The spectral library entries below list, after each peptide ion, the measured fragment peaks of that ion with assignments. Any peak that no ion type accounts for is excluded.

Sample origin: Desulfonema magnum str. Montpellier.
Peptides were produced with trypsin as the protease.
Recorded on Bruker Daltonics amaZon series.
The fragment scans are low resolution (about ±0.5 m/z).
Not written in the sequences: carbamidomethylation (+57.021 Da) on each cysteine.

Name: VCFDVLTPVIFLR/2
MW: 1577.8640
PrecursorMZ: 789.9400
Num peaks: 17
260.19 3 b2
435.30 26 y3
522.17 5 b4
548.57 13 y4
593.34 5 a5
621.28 44 b5
647.48 6 y5
716.43 7 b6-H2O
734.40 41 b6
744.60 77 y6
817.36 42 b7-H2O
835.48 35 b7
845.58 100 y7
958.67 64 y8
1057.62 11 y9
1144.75 13 b10
1319.89 13 y11
Probability: 0.99